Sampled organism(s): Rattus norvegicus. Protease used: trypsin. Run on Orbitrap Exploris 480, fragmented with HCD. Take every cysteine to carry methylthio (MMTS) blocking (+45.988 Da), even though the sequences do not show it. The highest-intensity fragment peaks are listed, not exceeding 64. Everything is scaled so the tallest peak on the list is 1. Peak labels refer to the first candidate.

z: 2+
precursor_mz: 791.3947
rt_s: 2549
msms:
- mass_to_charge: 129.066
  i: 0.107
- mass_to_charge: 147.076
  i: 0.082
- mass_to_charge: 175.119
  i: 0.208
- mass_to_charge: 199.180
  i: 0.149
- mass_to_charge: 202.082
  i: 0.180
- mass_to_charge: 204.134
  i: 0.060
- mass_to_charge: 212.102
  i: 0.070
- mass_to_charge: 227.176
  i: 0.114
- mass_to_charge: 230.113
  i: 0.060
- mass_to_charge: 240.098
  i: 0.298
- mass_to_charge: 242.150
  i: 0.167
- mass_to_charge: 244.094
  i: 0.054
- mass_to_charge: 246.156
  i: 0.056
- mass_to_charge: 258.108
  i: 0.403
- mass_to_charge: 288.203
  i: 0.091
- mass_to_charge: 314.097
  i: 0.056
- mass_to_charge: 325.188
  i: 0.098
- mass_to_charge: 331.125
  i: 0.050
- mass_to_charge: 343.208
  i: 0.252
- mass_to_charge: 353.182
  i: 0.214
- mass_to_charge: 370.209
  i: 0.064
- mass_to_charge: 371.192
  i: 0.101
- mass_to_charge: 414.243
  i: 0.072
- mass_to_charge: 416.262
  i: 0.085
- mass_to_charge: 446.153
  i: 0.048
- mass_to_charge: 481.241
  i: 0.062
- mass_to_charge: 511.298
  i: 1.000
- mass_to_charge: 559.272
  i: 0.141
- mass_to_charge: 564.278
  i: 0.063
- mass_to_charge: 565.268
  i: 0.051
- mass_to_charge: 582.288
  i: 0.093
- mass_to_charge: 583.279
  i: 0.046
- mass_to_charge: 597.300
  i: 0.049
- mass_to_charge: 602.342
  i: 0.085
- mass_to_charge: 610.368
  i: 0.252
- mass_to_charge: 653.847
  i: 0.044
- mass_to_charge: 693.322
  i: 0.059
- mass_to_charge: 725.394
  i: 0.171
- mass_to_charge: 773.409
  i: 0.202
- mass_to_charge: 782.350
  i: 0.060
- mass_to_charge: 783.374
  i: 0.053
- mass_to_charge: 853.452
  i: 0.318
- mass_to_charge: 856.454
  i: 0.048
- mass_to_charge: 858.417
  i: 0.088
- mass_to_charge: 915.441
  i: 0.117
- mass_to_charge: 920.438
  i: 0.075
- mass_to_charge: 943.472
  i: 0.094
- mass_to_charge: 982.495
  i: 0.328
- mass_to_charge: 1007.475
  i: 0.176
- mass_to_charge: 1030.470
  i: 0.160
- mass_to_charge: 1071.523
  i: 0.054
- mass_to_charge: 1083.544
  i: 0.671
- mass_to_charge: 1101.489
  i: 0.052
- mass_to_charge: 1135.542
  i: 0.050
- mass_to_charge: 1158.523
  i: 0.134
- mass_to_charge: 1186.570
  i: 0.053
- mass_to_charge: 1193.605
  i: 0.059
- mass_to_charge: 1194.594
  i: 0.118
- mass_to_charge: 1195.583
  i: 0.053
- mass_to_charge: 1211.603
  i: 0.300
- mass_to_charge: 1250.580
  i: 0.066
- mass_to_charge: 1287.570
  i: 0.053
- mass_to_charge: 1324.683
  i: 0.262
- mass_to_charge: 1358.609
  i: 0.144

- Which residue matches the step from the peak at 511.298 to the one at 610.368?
  The step is 99.070; valine (V) has residue mass 99.068 and matches it.

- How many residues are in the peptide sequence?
  It contains 14 residues.

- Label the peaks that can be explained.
  175.12 y1
230.11 a2
240.10 b2-H2O
242.15 int(QL)
244.09 int(QD)
246.16 y2
258.11 b2
343.21 y3
353.18 b3-H2O
370.21 int(QLQ)
371.19 b3
414.24 y4
481.24 b4-H2O
511.30 y5
582.29 b5-H2O
597.30 y11-H2O++
610.37 y6
653.85 y12-H2O++
725.39 y7
853.45 y8
982.50 y9
1083.54 y10
1211.60 y11
1324.68 y12

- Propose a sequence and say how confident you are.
  * EQLQTEQDVPAPAR (near certain)

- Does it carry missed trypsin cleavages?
  Missed cleavages: none.

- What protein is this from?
  E3 ubiquitin-protein ligase RNF170 (Rnf170, A6IVZ0), residues 93 to 106 (shared; other genes: 1).

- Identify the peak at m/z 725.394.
  At m/z 725.394: y7, corresponding to the last 7 residues (DVPAPAR), charge 1+.